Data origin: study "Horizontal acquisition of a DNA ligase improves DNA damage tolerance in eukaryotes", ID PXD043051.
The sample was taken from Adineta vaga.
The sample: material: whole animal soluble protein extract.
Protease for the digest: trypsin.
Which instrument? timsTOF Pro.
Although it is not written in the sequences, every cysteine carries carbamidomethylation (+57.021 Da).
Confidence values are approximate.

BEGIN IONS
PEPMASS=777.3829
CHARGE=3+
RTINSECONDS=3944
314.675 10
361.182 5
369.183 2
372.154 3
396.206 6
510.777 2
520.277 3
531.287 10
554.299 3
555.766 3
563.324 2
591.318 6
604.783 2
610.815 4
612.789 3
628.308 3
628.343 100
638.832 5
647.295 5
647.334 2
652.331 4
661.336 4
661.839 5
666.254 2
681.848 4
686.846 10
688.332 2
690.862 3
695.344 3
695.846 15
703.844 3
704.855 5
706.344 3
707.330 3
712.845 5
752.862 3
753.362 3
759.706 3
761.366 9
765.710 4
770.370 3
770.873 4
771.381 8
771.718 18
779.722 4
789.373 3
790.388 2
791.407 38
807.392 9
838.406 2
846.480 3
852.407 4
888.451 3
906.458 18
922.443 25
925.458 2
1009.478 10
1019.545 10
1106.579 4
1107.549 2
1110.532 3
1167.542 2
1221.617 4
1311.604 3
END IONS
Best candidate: KDLYAN[Deamidated]TVLSGGTSMYPGIADR
Confidence in the match: 98%
Next best: nothing close
PTMs: deamidation on N6; Chemical formula: C101H160N26O35S; Calculated mass: 2329.1260 Da; Precursor error: +0.4 ppm; Bonds covered: 15 of 21; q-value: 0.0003; Observed mass: 2329.127 Da; Order not shown by the fragments: K1-Y4, G18-I19, A20-R22
Fragment assignments: 314.675 y6++; 361.182 y3+; 396.206 y7++; 520.277 b4+; 531.287 y5+; 555.766 y10++; 563.324 a5+; 591.318 b5+; 610.815 b12++; 612.789 y12++; 628.343 y6+; 647.295 y13-H2O++; 652.331 b13-H2O++; 661.336 b13++; 661.839 b13++ isotope; 688.332 b6-H2O+; 695.846 b14-H2O++; 703.844 y14-H2O++; 704.855 b14++; 706.344 b6+; 712.845 y14++; 761.366 b15-H2O++; 770.370 b15++; 770.873 b15++ isotope; 771.381 parent-H2O+++; 771.718 parent-NH3+++; 789.373 b7-H2O+; 791.407 y7+; 807.392 b7+; 888.451 b8-H2O+; 906.458 b8+; 922.443 y8+; 1009.478 y9+; 1019.545 b9+; 1106.579 b10+; 1110.532 y10+; 1167.542 y11+; 1311.604 y13+